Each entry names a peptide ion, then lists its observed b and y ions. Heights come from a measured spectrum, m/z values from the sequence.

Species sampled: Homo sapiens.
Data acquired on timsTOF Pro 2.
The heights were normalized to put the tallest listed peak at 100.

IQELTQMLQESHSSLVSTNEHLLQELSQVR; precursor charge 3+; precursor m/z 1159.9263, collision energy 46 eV
371.1925; 61.5 = b_3
484.2766; 90.1 = b_4
585.3243; 93.4 = b_5
602.3621; 96.7 = y_5
713.3828; 39.6 = b_6
731.4046; 61.5 = y_6
827.4314; 100.0 = y_14^2
844.4233; 47.8 = b_7
957.5074; 21.4 = b_8
972.5472; 46.7 = y_8
1085.6313; 44.5 = y_9
1132.5851; 23.6 = y_20^2
1222.6903; 6.6 = y_10
1317.6777; 56.1 = y_23^2
1374.1871; 39.6 = b_24^2

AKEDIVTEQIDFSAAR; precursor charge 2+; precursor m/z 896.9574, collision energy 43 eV
329.1819; 51.1 = b_3
404.2252; 39.3 = y_4
444.2089; 45.2 = b_4
551.2936; 77.1 = y_5
557.2930; 79.2 = b_5
656.3614; 83.0 = b_6
779.4046; 65.9 = y_7
886.4517; 45.9 = b_8
907.4632; 54.8 = y_8
1036.5059; 85.2 = y_9
1137.5535; 100.0 = y_10
1236.6219; 79.2 = y_11
1242.6212; 37.8 = b_11
1349.7059; 88.9 = y_12
1464.7329; 59.3 = y_13

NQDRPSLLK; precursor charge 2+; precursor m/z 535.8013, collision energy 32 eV
260.1969; 16.6 = y_2
373.2809; 12.5 = y_3
460.3130; 8.9 = y_4
514.2368; 31.3 = b_4
557.3657; 17.9 = y_5
611.2896; 13.3 = b_5
698.3217; 58.6 = b_6
713.4669; 19.6 = y_6
811.4057; 100.0 = b_7
828.4938; 42.3 = y_7
924.4897; 28.7 = b_8
956.5524; 8.9 = y_8

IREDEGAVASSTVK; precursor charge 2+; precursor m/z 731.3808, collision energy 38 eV
246.1812; 100.0 = y_2
270.1924; 52.1 = b_2
434.2609; 59.1 = y_4
514.2620; 33.8 = b_4
521.2930; 29.1 = y_5
592.3301; 22.5 = y_6
643.3046; 30.1 = b_5
691.3985; 40.8 = y_7
762.4356; 37.1 = y_8
771.3632; 57.8 = b_7
870.4316; 41.3 = b_8
941.4687; 41.8 = b_9
948.4996; 23.9 = y_10
1028.5007; 14.6 = b_10
1115.5327; 38.5 = b_11
1216.5804; 35.2 = b_12
1315.6488; 44.1 = b_13

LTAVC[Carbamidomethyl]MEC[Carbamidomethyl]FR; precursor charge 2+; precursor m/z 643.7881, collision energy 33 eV
545.2752; 20.5 = b_5
611.2606; 33.0 = y_4
742.3011; 97.5 = y_5
902.3317; 100.0 = y_6
1001.4001; 41.5 = y_7
1072.4373; 24.0 = y_8
1173.4850; 24.5 = y_9